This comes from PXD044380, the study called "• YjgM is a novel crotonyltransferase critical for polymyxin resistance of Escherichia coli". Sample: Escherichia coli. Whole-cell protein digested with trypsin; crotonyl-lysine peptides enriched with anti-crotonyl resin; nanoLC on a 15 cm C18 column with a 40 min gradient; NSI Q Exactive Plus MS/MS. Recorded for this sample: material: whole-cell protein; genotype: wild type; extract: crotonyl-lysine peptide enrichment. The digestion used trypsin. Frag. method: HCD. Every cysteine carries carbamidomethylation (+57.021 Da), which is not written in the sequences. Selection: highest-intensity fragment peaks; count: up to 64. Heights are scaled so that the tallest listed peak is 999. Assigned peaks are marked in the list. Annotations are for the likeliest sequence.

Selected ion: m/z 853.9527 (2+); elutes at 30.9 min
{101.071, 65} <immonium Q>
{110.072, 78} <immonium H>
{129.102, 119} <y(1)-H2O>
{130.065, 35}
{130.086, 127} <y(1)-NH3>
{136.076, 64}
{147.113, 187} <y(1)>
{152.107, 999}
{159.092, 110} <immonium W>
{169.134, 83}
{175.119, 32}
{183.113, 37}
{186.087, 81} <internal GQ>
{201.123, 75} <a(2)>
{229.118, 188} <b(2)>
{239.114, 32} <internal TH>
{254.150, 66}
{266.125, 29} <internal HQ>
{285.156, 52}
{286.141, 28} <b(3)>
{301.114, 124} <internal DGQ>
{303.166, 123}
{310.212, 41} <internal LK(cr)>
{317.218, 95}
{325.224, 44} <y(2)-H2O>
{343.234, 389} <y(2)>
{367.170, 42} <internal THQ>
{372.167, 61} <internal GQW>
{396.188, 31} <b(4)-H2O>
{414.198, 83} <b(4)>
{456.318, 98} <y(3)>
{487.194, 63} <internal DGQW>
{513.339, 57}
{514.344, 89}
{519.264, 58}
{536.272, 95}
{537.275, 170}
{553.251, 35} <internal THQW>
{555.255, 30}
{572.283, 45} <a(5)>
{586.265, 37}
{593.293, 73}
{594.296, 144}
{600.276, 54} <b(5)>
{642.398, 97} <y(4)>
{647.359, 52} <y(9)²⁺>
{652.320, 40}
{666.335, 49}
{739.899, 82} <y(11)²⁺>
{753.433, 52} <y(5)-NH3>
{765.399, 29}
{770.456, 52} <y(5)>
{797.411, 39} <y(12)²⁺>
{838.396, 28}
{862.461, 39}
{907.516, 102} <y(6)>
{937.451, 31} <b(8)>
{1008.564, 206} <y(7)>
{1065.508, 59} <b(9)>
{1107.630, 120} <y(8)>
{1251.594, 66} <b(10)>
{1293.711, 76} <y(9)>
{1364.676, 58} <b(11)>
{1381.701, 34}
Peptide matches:
* IDGQWVTHQWLK(cr)K (confidence 99%)
PTMs: crotonylation on K12
Formula: C81H119N21O20
Theoretical neutral mass: 1705.8940 Da
Share of listed intensity explained: 56%
Neutral mass: 1705.891 Da